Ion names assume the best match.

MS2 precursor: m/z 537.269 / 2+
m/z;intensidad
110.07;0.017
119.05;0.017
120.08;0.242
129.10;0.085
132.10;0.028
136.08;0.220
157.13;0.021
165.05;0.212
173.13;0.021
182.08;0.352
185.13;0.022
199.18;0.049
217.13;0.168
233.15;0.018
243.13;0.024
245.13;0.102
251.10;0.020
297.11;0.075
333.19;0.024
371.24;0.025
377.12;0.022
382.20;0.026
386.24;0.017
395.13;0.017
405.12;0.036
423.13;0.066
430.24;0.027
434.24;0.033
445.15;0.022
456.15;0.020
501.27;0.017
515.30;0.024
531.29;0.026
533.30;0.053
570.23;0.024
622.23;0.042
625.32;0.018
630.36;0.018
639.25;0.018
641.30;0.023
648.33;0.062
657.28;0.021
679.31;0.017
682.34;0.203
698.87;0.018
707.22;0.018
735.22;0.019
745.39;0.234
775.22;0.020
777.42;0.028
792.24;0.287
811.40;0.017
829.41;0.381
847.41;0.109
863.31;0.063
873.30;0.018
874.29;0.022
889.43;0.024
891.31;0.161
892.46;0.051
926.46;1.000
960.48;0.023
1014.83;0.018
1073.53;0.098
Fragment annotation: y(1) = 182.08, y(6) = 682.34, y(7) = 829.41, y(8) = 926.46, b(2) = 245.13, b(8) = 892.46, y(7)-18 = 811.40, a(2) = 217.13, precursor = 1073.53, imm(F) = 120.08, imm(Y) = 136.08
Best hit: FPFNTSVVY (0.80)
Precursor neutral mass: 1072.523 Da

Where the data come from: Experimental condition: organism: Homo sapiens infected with Mycobacterium bovis BCG; strain: THP-1; material: macrophage-like cells (PMA-differentiated); treatment: infection with BCG-GFP; extract: HLA class I-bound peptides (W6/32 immunoprecipitation); fraction: pooled odd HPLC fractions. The peptides went into the measurement without being digested by a protease. Measured on Orbitrap Fusion Lumos.